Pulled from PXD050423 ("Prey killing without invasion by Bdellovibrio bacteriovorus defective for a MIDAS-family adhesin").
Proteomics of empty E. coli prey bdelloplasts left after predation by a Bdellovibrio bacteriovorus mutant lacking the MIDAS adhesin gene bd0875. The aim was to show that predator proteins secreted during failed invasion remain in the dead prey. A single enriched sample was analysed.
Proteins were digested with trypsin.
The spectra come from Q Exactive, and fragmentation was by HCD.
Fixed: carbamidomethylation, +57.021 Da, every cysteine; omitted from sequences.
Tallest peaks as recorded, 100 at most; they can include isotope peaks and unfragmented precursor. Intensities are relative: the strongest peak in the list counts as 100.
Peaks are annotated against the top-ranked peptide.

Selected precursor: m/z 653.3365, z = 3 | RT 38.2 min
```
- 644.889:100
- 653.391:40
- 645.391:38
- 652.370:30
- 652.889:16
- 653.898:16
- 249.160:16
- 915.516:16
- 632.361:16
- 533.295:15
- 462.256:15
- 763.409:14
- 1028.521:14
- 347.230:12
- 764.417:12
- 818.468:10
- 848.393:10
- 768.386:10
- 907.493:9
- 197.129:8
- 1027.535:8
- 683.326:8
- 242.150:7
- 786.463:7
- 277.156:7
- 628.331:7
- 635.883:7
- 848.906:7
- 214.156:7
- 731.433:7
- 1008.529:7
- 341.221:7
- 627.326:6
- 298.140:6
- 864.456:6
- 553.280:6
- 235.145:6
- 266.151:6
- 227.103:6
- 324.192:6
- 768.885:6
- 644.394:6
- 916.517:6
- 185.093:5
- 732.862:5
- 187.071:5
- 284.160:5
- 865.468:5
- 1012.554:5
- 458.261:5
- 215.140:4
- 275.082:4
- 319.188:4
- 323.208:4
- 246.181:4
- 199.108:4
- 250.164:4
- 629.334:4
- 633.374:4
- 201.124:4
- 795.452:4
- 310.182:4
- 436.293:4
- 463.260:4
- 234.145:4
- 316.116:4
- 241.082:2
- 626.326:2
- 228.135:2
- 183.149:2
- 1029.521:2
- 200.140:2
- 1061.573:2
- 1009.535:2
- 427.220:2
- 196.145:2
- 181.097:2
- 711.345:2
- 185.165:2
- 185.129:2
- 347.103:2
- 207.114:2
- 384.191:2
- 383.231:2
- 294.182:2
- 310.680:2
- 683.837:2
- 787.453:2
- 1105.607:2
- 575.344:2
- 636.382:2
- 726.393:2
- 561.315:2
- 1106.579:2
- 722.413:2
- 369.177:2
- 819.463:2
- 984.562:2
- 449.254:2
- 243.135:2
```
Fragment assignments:
m/z 246.181: y2 +VK
m/z 347.230: y3 +T
m/z 462.256: y4 +N(+0.98)
m/z 533.295: y5 +A
m/z 632.361: y6 +V
m/z 731.433: y7 +V
m/z 818.468: y8 +S
m/z 915.516: y9 +P
m/z 458.261: y9^2
m/z 242.150: b2 +QI
m/z 341.221: b3 +V
m/z 449.254: y9-18^2
m/z 1027.535: y10-17
m/z 323.208: b3-18
m/z 324.192: b3-17
m/z 436.293: b4-18
m/z 711.345: b6-17
m/z 214.156: a2
m/z 266.151: int. PSV-18
m/z 284.160: int. PSV
m/z 316.116: int. GEE
m/z 347.103: int. CGE
m/z 383.231: int. PSVV
m/z 463.260: y4 13C
m/z 916.517: y9 13C
Peptide: QIVLNCGEEPSVVAN(+0.98)TVK (secure)
Intensity explained: 24%
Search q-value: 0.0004
Order not shown by the fragments: Q1-I2, L4-E9, V17-K18